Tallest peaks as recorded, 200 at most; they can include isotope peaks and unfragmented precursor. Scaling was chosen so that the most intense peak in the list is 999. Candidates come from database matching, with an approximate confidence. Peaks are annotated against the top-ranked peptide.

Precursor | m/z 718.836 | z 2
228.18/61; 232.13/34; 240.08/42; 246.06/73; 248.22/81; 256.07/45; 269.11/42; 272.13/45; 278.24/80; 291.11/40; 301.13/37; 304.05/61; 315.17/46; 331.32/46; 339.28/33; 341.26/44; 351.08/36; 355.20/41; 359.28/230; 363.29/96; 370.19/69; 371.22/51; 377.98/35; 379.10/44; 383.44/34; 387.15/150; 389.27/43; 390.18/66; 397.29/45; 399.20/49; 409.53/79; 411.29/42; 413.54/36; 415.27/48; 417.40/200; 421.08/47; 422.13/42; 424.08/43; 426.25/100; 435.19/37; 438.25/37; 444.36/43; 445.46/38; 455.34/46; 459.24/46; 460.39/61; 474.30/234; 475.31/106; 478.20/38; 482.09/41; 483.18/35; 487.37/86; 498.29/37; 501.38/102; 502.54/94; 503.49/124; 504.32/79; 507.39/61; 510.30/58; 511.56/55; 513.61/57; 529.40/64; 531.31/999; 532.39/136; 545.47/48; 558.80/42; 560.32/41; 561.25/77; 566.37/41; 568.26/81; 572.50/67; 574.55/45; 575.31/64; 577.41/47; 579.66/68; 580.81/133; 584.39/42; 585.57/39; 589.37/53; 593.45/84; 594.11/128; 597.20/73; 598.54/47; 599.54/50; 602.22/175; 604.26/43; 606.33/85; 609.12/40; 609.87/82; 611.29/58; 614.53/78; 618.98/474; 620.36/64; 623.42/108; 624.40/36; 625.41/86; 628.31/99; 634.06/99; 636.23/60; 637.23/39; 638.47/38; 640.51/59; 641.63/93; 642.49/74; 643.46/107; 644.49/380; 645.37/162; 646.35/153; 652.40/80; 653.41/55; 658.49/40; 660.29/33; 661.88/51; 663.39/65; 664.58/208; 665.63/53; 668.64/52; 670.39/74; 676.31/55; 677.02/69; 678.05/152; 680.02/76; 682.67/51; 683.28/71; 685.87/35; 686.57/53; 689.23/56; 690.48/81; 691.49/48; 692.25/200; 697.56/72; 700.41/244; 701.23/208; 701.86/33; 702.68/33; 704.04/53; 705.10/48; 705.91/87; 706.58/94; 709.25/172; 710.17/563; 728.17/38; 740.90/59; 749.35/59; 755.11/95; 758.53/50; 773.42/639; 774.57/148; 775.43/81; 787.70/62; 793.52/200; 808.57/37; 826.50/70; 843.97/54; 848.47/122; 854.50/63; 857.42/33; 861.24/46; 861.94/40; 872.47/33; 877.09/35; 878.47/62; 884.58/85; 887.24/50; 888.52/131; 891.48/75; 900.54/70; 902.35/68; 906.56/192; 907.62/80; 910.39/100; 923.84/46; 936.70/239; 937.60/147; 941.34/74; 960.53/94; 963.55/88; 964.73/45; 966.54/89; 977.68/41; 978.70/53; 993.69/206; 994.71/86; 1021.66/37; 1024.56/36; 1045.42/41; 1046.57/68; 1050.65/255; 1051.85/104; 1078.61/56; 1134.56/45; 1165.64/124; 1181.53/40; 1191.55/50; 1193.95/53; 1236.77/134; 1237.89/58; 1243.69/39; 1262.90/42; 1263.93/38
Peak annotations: 474.30 -> y4; 531.31 -> y5 +G; 644.49 -> y6 +L; 773.42 -> y7 +E; 936.70 -> y8 +Y; 993.69 -> y9 +G; 1050.65 -> y10 +G; 1165.64 -> y11 +D; 1236.77 -> y12 +A; 618.98 -> y12^2; 387.15 -> b4; 444.36 -> b5 +G; 501.38 -> b6 +G; 793.52 -> b8 +YE; 906.56 -> b9 +L; 963.55 -> b10 +G; 1078.61 -> b11 +D; 1191.55 -> b12 +L; 426.25 -> b5-18; 888.52 -> b9-18; 359.28 -> y3 or a4; 710.17 -> p-18^2; 532.39 -> y5+i; 645.37 -> y6+i; 774.57 -> y7+i; 907.62 -> b9+i; 937.60 -> y8+i; 964.73 -> b10+i; 994.71 -> y9+i; 1051.85 -> y10+i; 1237.89 -> y12+i
Best candidate: AEADGGYELGDLAR (high, 99%)
Modifications: none | Elemental formula: C60H93N17O24 | Intensity explained: 37% | Species: Homo sapiens | Order not fixed by the main ion series: A1-E2, A13-R14

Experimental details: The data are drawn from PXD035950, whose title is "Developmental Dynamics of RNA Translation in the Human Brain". The sample is from Homo sapiens. Conditions of this sample: material: cerebral cortex; time: prenatal. The digest was prepared with trypsin. Recorded with CID fragmentation (instrument: LTQ Orbitrap Velos). Fragments were measured at unit resolution, so match them within 0.5 m/z.